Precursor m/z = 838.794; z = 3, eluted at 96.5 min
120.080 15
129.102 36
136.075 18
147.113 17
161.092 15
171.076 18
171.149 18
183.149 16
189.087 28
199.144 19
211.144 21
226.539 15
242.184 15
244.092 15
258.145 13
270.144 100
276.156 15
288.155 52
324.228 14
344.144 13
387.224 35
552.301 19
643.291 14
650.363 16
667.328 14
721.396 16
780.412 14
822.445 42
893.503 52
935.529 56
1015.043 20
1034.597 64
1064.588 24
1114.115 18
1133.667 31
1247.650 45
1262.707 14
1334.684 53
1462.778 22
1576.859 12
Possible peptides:
  STVVVNEPILKSPQELLDYIEK 99%
Elemental formula: C114H188N26O37
Calculated mass: 2513.3629 Da
Source protein: NADH:ubiquinone oxidoreductase, NADH-binding (51 kD) subunit (Ferpe_0861, H9UBT2)
Location: 2-23
Observed mass: 2513.360 Da
Residues whose order the peaks leave open: S1-T2, N6-L10, P13-E15, Y19-I20
Fragment annotation:
129.102: y(1)-18
136.075: imm Y
147.113: y(1)
161.092: a(2)
171.076: b(2)-18
171.149: int. VV-28
183.149: int. PI-28
189.087: b(2)
199.144: int. VV
211.144: int. PI
242.184: int. LK
244.092: int. NE
258.145: y(2)-18
270.144: b(3)-18
276.156: y(2)
288.155: b(3)
324.228: int. PIL
387.224: b(4)
552.301: y(4)
667.328: y(5)
780.412: y(6)
893.503: y(7)
1015.043: y(17)^2+
1034.597: b(10)-18
1064.588: y(18)^2+
1114.115: y(19)^2+
1247.650: y(10)
1334.684: y(11)
1462.778: y(12)
Probably mixed in: LDDAEVVITAFGTVAR/2 at m/z 838.95, with b(3) 344.144, b(6) 643.291, y(6) 650.363, y(7) 721.396, y(8) 822.445, y(9) 935.529, y(11) 1133.667, y(12) 1262.707

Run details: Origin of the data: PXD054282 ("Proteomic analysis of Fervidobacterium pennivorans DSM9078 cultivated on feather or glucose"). Organism(s): Fervidobacterium pennivorans DSM 9078. Experimental condition: strain: DSM 9078; genome: CP003260. Proteolysis: trypsin. Mass spectrometer used: Orbitrap Exploris 480.